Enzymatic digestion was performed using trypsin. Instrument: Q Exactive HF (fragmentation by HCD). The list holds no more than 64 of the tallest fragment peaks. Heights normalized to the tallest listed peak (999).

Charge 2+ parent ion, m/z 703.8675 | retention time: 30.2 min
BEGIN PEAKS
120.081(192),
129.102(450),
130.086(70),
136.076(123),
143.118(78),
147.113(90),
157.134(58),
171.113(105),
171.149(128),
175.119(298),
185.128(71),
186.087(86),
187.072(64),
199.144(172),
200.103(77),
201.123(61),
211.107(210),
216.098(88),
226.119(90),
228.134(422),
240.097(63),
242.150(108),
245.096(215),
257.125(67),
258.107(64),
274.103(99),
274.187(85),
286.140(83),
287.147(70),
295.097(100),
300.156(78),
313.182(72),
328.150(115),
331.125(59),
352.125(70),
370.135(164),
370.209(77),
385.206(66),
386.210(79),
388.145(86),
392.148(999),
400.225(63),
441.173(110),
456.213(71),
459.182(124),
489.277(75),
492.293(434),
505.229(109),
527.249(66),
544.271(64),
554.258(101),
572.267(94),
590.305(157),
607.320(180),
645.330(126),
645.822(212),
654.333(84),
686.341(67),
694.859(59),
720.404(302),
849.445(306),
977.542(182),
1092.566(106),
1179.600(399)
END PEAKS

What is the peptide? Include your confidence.
- VQSDKEIDAFVR 99%

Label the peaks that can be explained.
imm(F) = 120.081 | y1 = 175.119 | int DA = 187.072 | b2-NH3 = 211.107 | int QS = 216.098 | b2 = 228.134 | y2 = 274.187 | int IDA = 300.156 | int QSD = 331.125 | y8²⁺ = 489.277 | y4 = 492.293 | y10²⁺ = 590.305 | y5 = 607.320 | y11-H2O²⁺ = 645.330 | y11-NH3²⁺ = 645.822 | y11²⁺ = 654.333 | prec-H2O²⁺ = 694.859 | y6 = 720.404 | y7 = 849.445 | y8 = 977.542 | y9 = 1092.566 | y10 = 1179.600

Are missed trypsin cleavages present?
1, C-terminal to K5.

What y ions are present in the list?
y1, y2, y4, y5, y6, y7, y8, y9, y10 and y11.

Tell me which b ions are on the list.
b2.